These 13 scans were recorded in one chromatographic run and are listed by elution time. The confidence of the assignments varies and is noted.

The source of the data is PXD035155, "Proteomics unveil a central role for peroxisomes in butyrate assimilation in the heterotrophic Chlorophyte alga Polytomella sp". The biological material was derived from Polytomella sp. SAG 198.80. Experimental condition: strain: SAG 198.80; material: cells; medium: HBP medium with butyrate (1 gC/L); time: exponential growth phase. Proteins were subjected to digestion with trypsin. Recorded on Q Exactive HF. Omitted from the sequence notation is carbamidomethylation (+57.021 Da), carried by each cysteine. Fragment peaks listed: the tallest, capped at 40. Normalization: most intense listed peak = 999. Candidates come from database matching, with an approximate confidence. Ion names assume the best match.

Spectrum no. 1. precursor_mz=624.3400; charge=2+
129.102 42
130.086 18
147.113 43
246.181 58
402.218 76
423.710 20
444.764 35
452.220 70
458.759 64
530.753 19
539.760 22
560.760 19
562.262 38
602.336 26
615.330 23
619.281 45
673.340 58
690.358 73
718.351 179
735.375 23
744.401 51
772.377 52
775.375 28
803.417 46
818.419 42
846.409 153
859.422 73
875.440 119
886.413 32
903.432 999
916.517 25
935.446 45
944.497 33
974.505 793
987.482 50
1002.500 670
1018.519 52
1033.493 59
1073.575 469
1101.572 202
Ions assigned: 147.113 -> y1 +K, 246.181 -> y2 +V, 944.497 -> y9, 562.262 -> b4, 619.281 -> b5 +G, 718.351 -> b6 +V, 846.409 -> b7 +Q, 423.710 -> b7^2, 903.432 -> b8 +G, 452.220 -> b8^2, 1002.500 -> b9 +V, 1101.572 -> b10 +V, 129.102 -> y1-H2O, 130.086 -> y1-NH3, 886.413 -> b8-NH3, 690.358 -> a6, 818.419 -> a7, 875.440 -> a8, 974.505 -> a9, 1073.575 -> a10, 615.330 -> p-H2O^2
Interpretation: FREEGVQGVVK
Est. probability: 99%
Matched intensity: 83%; Bond coverage: 8 of 10; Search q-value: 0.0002; Observed mass: 1246.665 Da

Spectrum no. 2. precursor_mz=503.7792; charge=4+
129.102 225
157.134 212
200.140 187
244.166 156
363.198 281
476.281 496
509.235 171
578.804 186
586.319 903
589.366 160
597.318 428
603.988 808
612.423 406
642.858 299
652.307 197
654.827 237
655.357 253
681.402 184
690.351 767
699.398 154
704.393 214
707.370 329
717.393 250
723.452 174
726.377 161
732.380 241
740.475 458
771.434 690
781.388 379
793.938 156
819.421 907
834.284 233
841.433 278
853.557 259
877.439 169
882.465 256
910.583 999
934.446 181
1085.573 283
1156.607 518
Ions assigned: 586.319 -> y5, 771.434 -> y7 +GK, 1085.573 -> y9 +WQ, 1156.607 -> y10 +A, 578.804 -> y10^2, 642.858 -> y11^2 +K, 699.398 -> y12^2 +L, 129.102 -> y1-H2O, 882.465 -> y8-NH3, 157.134 -> a2
Interpretation: ALQNSTLKAWQGKPENVK
Est. probability: 90%
Matched intensity: 27%; Bond coverage: 6 of 17; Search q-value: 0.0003; Observed mass: 2011.088 Da

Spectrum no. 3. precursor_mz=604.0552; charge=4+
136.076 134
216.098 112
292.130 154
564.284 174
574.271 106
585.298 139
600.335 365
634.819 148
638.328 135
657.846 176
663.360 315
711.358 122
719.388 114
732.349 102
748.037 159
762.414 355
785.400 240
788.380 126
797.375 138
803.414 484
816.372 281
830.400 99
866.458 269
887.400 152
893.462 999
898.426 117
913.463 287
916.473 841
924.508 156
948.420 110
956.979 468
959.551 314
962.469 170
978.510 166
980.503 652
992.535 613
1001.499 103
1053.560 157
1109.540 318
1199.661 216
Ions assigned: 1199.661 -> y10, 600.335 -> y10^2, 657.846 -> y11^2 +D, 803.414 -> y13^2 +YK, 913.463 -> y15^2 +GY, 956.979 -> y16^2 +S, 638.328 -> y16^3, 830.400 -> y7-NH3, 292.130 -> internal-FSG, 136.076 -> immonium Y
Interpretation: GPQAFSGYYKDPVRTEEVLEK
Est. probability: 90%
Matched intensity: 24%; Bond coverage: 5 of 20; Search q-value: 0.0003; From protein: Long-chain-fatty-acid--CoA ligase (PPAR00522_LOCUS1212, A0A7S0UJY6); Observed mass: 2412.192 Da

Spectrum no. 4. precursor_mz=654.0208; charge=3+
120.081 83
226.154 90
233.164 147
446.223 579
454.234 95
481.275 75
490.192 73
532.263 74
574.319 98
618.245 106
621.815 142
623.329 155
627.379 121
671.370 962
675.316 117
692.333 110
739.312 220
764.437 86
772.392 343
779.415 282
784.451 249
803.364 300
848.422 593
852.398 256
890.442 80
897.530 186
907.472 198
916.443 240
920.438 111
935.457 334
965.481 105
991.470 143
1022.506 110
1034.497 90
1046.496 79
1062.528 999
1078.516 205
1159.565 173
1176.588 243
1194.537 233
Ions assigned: 446.223 -> y5, 574.319 -> y6 +K, 671.370 -> y7 +P, 784.451 -> y8 +L, 897.530 -> y9 +L, 772.392 -> b7, 935.457 -> b8 +Y, 532.263 -> b9^2 +Q, 1176.588 -> b10 +L, 1046.496 -> b9-NH3, 1159.565 -> b10-NH3, 233.164 -> a2, 481.275 -> internal-PKPAS, 490.192 -> internal-PDNY, 618.245 -> internal-PDNYQ, 120.081 -> immonium F
Interpretation: FLGKPDNYQLLPKPASTA
Est. probability: 90%
Matched intensity: 43%; Bond coverage: 7 of 17; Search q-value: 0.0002; From protein: FAD-binding domain-containing protein (PPAR00522_LOCUS5801, A0A7S0UUD0); Observed mass: 1959.041 Da

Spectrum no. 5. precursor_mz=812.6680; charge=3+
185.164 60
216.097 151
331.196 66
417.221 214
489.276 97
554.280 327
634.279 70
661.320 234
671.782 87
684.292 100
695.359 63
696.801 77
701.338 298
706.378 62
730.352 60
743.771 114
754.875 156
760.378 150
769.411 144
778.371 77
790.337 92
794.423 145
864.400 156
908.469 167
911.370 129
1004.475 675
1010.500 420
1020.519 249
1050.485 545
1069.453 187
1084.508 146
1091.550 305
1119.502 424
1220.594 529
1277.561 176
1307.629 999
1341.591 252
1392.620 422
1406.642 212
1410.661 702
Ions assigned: 417.221 -> y4, 554.280 -> y5 +H, 701.338 -> y6 +F, 864.400 -> y7 +Y, 1341.591 -> y12, 911.370 -> y16^2, 216.097 -> b2 +NT, 1004.475 -> y9-CH4SO, 1119.502 -> y10-CH4SO, 1277.561 -> y12-CH4SO, 684.292 -> b7-H2O
Interpretation: NTNDGISMFDGTDGM[Oxidation]YFHGGQR
Est. probability: 55%
Alternative assignments: NTNDGISM[Oxidation]FDGTDGMYFHGGQR (confidence 35%)
From protein: 1,4-alpha-glucan branching enzyme (PPAR00522_LOCUS14959, A0A7S0YKA0); Observed mass: 2434.982 Da

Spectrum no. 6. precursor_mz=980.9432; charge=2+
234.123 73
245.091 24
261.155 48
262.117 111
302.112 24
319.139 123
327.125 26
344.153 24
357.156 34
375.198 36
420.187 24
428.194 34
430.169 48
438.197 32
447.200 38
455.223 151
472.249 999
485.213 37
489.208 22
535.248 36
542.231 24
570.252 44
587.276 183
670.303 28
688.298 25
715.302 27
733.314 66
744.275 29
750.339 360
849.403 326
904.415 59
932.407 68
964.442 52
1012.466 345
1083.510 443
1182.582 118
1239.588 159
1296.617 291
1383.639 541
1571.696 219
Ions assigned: 261.155 -> y2 +NK, 375.198 -> y3 +N, 472.249 -> y4 +P, 587.276 -> y5 +D, 750.339 -> y6 +Y, 849.403 -> y7 +V, 1012.466 -> y8 +Y, 1083.510 -> y9 +A, 1182.582 -> y10 +V, 1239.588 -> y11 +G, 1296.617 -> y12 +G, 1383.639 -> y13 +S, 1571.696 -> y15 +GM, 262.117 -> b2 +NF, 319.139 -> b3 +G, 447.200 -> b5 +AG, 455.223 -> y4-NH3, 570.252 -> y5-NH3, 733.314 -> y6-NH3, 245.091 -> b2-NH3, 302.112 -> b3-NH3, 430.169 -> b5-NH3, 932.407 -> b11-NH3, 234.123 -> a2
Interpretation: NFGAGMSGGVAYVYDPNNK
Est. probability: 99%
Matched intensity: 90%; Bond coverage: 16 of 18; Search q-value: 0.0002; Observed mass: 1959.872 Da

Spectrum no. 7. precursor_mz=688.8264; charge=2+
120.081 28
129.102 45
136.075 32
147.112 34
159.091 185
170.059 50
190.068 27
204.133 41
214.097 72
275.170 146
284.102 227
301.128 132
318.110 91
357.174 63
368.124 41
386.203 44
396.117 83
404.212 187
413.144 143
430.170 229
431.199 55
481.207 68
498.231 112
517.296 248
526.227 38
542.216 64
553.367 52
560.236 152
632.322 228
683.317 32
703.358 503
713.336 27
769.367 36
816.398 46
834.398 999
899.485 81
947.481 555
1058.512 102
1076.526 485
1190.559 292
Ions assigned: 147.112 -> y1 +K, 204.133 -> y2 +G, 275.170 -> y3 +A, 404.212 -> y4 +E, 517.296 -> y5 +I, 632.322 -> y6 +D, 703.358 -> y7 +A, 834.398 -> y8 +M, 947.481 -> y9 +I, 1076.526 -> y10 +E, 1190.559 -> y11 +N, 301.128 -> b2 +WN, 430.170 -> b3 +E, 129.102 -> y1-H2O, 386.203 -> y4-H2O, 1058.512 -> y10-H2O, 284.102 -> b2-NH3, 413.144 -> b3-NH3, 526.227 -> b4-NH3, 318.110 -> internal-MAD, 357.174 -> internal-NEI, 159.091 -> immonium W
Interpretation: WNEIMADIEAGK
Est. probability: 99%
Matched intensity: 83%; Bond coverage: 11 of 11; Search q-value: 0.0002; From protein: Alpha-1,4 glucan phosphorylase (PPAR00522_LOCUS10682, A0A7S0V133); Observed mass: 1375.638 Da

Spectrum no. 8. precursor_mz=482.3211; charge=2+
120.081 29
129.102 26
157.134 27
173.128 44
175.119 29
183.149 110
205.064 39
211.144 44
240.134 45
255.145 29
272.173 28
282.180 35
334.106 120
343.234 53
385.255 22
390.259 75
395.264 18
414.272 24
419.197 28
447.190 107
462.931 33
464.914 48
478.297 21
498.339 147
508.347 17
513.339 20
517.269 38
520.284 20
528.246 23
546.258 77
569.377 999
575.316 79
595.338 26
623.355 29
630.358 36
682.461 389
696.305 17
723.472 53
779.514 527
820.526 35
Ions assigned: 175.119 -> y1 +R, 272.173 -> y2 +P, 385.255 -> y3 +I, 498.339 -> y4 +L, 569.377 -> y5 +A, 682.461 -> y6 +I, 779.514 -> y7 +P, 390.259 -> y7^2, 282.180 -> b3 +ALP, 395.264 -> b4 +I, 255.145 -> y2-NH3, 157.134 -> a2, 183.149 -> internal-LP-CO, 211.144 -> internal-LP, 508.347 -> internal-PIALI
Interpretation: ALPIALIPR
Est. probability: 99%
Matched intensity: 70%; Bond coverage: 7 of 8; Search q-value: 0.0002; From protein: Prolyl endopeptidase (PPAR00522_LOCUS1010, A0A7S0Y9S1); Observed mass: 962.628 Da

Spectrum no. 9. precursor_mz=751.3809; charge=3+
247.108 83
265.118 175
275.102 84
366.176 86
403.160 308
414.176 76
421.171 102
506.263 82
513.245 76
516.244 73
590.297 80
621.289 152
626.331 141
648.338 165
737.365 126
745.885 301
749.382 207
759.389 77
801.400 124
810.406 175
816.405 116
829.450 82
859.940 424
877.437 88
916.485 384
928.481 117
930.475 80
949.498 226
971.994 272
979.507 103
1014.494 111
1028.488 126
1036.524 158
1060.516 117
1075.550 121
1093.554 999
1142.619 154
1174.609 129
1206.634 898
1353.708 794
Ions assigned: 506.263 -> y4, 621.289 -> y5 +D, 749.382 -> y6 +K, 949.498 -> y8 +SL, 1036.524 -> y9 +S, 1093.554 -> y10 +G, 1206.634 -> y11 +L, 1353.708 -> y12 +F, 745.885 -> y13^2 +H, 810.406 -> y14^2 +E, 859.940 -> y15^2 +V, 916.485 -> y16^2 +I, 421.171 -> b3 +EYQ, 1075.550 -> y10-H2O, 737.365 -> y13-NH3^2, 801.400 -> y14-H2O^2, 971.994 -> y17-NH3^2, 275.102 -> b2-H2O, 403.160 -> b3-H2O, 516.244 -> b4-H2O, 1028.488 -> b8-H2O, 265.118 -> a2, 366.176 -> internal-VEH, 414.176 -> internal-EHF, 513.245 -> internal-VEHF
Interpretation: EYQIVEHFLGSSLKDEVMK
Est. probability: 99%
Matched intensity: 80%; Bond coverage: 12 of 18; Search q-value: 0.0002; From protein: Small ribosomal subunit protein uS5 (PPAR00522_LOCUS13820, A0A7S0V6W1); Observed mass: 2251.121 Da

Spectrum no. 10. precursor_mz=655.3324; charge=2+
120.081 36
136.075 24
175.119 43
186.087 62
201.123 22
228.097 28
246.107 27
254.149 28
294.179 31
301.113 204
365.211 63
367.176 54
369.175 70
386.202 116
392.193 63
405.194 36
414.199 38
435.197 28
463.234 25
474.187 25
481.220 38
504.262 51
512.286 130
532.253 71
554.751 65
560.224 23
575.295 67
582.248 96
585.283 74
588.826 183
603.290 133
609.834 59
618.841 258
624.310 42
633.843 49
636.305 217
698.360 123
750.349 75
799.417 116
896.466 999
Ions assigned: 294.179 -> y2 +FK, 512.286 -> y4 +FA, 698.360 -> y5 +W, 799.417 -> y6 +T, 896.466 -> y7 +P, 186.087 -> b3 +GGA, 301.113 -> b4 +D, 414.199 -> b5 +I, 386.202 -> a5, 405.194 -> internal-WFA, 532.253 -> internal-PTWF, 603.290 -> internal-PTWFA, 120.081 -> immonium F
Interpretation: GGADIPTWFAFK
Est. probability: 99%
Matched intensity: 54%; Bond coverage: 7 of 11; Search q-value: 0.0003; From protein: sulfate adenylyltransferase (PPAR00522_LOCUS951, A0A7S0UMV0); Observed mass: 1308.650 Da

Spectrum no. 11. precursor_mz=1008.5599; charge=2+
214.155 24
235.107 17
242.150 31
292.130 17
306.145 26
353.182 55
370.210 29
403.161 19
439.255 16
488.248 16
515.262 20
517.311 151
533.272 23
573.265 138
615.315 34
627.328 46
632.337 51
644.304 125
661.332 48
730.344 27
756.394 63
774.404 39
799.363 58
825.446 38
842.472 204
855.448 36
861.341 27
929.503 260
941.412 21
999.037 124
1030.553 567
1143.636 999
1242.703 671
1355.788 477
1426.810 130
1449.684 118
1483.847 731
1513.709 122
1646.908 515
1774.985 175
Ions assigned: 517.311 -> y4, 632.337 -> y5 +D, 842.472 -> y7 +PL, 929.503 -> y8 +S, 1030.553 -> y9 +T, 1143.636 -> y10 +L, 1242.703 -> y11 +V, 1355.788 -> y12 +L, 1483.847 -> y14 +GA, 1646.908 -> y15 +Y, 242.150 -> b2 +QI, 370.210 -> b3 +Q, 533.272 -> b4 +Y, 661.332 -> b6 +GA, 615.315 -> y5-NH3, 825.446 -> y7-NH3, 353.182 -> b3-NH3, 515.262 -> b4-H2O, 573.265 -> b5-NH3, 644.304 -> b6-NH3, 214.155 -> a2, 292.130 -> internal-QY
Interpretation: QIQYGALVLTSPLDQTLR
Est. probability: 99%
Matched intensity: 83%; Bond coverage: 11 of 17; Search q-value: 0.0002; From protein: Amine oxidase domain-containing protein (PPAR00522_LOCUS11308, A0A7S0UXR5); Observed mass: 2015.105 Da

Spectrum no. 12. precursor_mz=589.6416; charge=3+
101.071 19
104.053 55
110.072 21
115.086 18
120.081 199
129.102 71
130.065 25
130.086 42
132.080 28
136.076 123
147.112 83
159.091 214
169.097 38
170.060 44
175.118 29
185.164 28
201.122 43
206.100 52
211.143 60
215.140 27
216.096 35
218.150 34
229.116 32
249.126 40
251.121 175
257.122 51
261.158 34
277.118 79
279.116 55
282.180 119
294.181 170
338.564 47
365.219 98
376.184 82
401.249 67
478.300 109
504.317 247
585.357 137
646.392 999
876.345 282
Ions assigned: 147.112 -> y1 +K, 218.150 -> y2 +A, 365.219 -> y3 +F, 478.300 -> y4 +L, 646.392 -> y6 +PA, 257.122 -> b3 +AAN, 129.102 -> y1-H2O, 130.086 -> y1-NH3, 201.122 -> y2-NH3, 115.086 -> a2, 169.097 -> internal-PA, 215.140 -> internal-TI, 229.116 -> internal-ID, 261.158 -> internal-LF, 282.180 -> internal-PAL, 120.081 -> immonium F, 136.076 -> immonium Y, 159.091 -> immonium W
Interpretation: AANVTIDSYWPALFAK
Est. probability: 90%
Matched intensity: 57%; Bond coverage: 6 of 15; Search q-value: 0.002; From protein: 60S acidic ribosomal protein P1 (PPAR00522_LOCUS18494, A0A7S0VDF7); Observed mass: 1765.903 Da

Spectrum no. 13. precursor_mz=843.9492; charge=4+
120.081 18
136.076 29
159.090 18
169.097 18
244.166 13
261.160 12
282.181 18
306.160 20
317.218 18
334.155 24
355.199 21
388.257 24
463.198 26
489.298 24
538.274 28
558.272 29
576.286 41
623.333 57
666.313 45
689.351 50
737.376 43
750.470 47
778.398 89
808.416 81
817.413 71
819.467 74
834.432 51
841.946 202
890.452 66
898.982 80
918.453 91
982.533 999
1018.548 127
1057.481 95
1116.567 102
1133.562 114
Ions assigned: 317.218 -> y3 +GLK, 388.257 -> y4 +A, 489.298 -> y5 +T, 841.946 -> y17^2, 982.533 -> y20^2 +PAL, 334.155 -> b2 +FW, 463.198 -> b3 +E, 576.286 -> b4 +L, 1133.562 -> b9, 558.272 -> b4-H2O, 306.160 -> a2, 169.097 -> internal-PA, 282.181 -> internal-IPA, 120.081 -> immonium F, 136.076 -> immonium Y, 159.090 -> immonium W
Interpretation: FWELLQTNTYIPALGALTGHQAVEMVTAGLK
Est. probability: 90%
Matched intensity: 57%; Bond coverage: 9 of 30; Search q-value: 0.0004; From protein: isocitrate lyase (PPAR00522_LOCUS6380, A0A7S0UV70); Observed mass: 3371.768 Da